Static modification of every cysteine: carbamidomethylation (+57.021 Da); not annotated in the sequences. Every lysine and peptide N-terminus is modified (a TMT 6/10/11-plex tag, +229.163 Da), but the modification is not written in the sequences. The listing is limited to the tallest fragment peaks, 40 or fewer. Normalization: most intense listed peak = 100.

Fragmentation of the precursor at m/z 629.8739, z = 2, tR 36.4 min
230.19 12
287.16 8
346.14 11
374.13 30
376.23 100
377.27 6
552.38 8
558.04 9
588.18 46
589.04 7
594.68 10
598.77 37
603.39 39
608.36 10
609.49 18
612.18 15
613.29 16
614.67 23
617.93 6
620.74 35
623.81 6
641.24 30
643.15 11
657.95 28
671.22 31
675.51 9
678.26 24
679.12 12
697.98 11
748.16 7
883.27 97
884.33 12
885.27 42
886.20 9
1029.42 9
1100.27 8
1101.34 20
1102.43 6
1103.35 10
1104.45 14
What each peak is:
  287.16 b1+
  346.14 a2+
  374.13 b2+
  376.23 y1+
  377.27 y1+ 13C
  558.04 b4+
  588.18 y3+
  589.04 y3+ 13C
  620.74 precursor-H2O++
  671.22 b5+
  883.27 b7+
  884.33 b7+ 13C
  885.27 y6+
  886.20 y6+ 13C
First choice: GSPSLPDK 0.95
Chemical formula: C50[13C]8H97N11[15N]2O17 | Monoisotopic mass: 1257.7334 Da | Precursor error: -0.2 ppm | Cleavages seen: 5 of 7 | Source protein: Dedicator of cytokinesis protein 3 (Dock3, Q8CIQ7) | Protein positions: 1762-1769 | Order not fixed by the main ion series: P3-S4, P6-D7

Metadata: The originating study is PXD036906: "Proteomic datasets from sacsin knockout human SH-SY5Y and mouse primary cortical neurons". Species of origin: Mus musculus. The protein sample was treated with trypsin for digestion. Ions fragmented via CID. Expect fragment mass errors of up to 0.5 m/z.